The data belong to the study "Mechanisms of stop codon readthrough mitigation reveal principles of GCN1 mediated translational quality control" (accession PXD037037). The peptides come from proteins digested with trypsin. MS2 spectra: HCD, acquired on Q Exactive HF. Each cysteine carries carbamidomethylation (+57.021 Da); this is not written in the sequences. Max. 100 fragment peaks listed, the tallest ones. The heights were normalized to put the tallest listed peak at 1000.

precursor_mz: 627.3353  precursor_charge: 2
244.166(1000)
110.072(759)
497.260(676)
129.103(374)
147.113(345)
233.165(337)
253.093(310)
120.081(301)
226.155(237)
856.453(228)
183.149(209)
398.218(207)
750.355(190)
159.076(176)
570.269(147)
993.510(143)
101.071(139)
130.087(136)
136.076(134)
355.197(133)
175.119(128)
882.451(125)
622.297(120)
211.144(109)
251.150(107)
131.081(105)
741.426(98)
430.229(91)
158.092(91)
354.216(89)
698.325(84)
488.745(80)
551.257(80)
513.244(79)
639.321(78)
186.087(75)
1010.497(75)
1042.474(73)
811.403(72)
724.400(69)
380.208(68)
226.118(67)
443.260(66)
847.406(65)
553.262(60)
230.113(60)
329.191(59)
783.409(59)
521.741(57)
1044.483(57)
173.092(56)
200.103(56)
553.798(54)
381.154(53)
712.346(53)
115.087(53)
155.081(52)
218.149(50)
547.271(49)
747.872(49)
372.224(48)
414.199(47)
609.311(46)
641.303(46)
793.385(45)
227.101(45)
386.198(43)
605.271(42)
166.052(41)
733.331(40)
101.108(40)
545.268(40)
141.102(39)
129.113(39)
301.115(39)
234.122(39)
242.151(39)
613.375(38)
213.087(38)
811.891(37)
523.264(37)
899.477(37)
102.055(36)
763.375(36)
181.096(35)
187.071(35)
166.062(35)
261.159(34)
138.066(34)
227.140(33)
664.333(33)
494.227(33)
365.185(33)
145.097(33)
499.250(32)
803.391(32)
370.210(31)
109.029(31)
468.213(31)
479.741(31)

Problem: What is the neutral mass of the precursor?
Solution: It is 1252.656 Da, since (m/z − 1.00728) × 2 gives that value.

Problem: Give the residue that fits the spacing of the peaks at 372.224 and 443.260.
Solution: With a residue mass of 71.037, alanine (A) matches the gap of 71.036.

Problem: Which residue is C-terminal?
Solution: Lysine [K].

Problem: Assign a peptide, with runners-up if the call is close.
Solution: FIHDQGLAQPK (prob. 99%)

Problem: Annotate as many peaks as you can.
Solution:
* 101.071 = imm Q
* 101.108 = imm K
* 110.072 = imm H
* 120.081 = imm F
* 129.103 = y1-H2O+
* 130.087 = y1-NH3+
* 147.113 = y1+
* 158.092 = internal-QG-CO
* 186.087 = internal-QG
* 200.103 = internal-AQ
* 226.118 = internal-QP
* 226.155 = y2-H2O+
* 227.140 = y2-NH3+
* 233.165 = a2+
* 242.151 = internal-GLA
* 244.166 = y2+
* 251.150 = internal-IH
* 253.093 = internal-HD
* 261.159 = b2+
* 301.115 = internal-DQG
* 354.216 = y3-H2O+
* 355.197 = y3-NH3+
* 370.210 = internal-QGLA
* 372.224 = y3+
* 380.208 = b3-H2O+
* 381.154 = internal-HDQ
* 398.218 = b3+
* 414.199 = internal-DQGL
* 443.260 = y4+
* 488.745 = y9-NH3++
* 497.260 = y9++
* 513.244 = b4+
* 553.798 = y10++
* 641.303 = b5+
* 698.325 = b6+
* 724.400 = y7-NH3+
* 741.426 = y7+
* 783.409 = a7+
* 811.403 = b7+
* 856.453 = y8+
* 882.451 = b8+
* 993.510 = y9+
* 1010.497 = b9+